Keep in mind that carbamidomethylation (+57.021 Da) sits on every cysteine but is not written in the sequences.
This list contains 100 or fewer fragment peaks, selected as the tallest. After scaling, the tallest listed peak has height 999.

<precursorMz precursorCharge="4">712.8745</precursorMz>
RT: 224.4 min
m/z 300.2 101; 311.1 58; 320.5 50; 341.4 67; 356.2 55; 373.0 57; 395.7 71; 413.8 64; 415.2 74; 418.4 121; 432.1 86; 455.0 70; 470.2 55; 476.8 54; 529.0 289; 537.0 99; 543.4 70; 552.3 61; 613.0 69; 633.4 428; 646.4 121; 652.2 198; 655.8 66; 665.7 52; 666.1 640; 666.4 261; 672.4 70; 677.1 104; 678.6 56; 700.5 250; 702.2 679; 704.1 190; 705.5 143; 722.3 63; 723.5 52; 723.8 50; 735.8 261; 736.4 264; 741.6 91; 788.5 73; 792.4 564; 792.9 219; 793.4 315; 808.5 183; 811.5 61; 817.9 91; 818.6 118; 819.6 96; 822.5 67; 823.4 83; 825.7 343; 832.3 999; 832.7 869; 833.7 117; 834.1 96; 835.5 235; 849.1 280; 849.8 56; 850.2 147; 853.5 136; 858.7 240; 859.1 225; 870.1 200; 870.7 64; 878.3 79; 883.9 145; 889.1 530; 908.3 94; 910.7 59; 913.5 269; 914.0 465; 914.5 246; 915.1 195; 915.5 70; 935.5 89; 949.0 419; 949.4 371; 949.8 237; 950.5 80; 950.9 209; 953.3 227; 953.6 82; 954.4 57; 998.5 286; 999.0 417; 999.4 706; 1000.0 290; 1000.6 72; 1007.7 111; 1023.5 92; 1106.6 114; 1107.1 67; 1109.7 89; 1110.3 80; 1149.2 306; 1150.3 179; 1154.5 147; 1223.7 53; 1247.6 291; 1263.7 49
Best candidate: AIGNPVSTIVAELLDFFLEYHKDEK
ID confidence: 0.99
Elemental formula: C132H202N30O40 | Monoisotopic mass: 2847.4695 Da | Precursor error: -0.2 ppm | Bond coverage: 11 of 24 | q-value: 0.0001 | Source protein: Pyrimidine-specific ribonucleoside hydrolase RihA (rihA, Q8XBL8) | Protein positions: 207-231
Explained peaks: {"b4+": 356.2, "b6+": 552.3, "b13++": 633.4, "y16+++": 666.1, "b8-H2O+": 722.3, "y11++": 735.8, "y12++": 792.4, "b9-H2O+": 835.5, "y13++": 849.1, "b9+": 853.5, "b23+++": 858.7, "y22+++": 870.1, "y23+++": 889.1, "y14++": 913.5, "b10-NH3+": 935.5, "y15++": 949.0, "y16++": 998.5, "b11+": 1023.5, "y19++": 1149.2, "y21++ or b13-H2O+": 1247.6}

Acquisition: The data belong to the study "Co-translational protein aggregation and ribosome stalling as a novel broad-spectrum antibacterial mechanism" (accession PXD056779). Source species: Escherichia coli. The sample: material: cells. The protein sample was treated with trypsin for digestion. The spectra were recorded on LTQ Orbitrap Elite. Expect fragment mass errors of up to 0.5 m/z.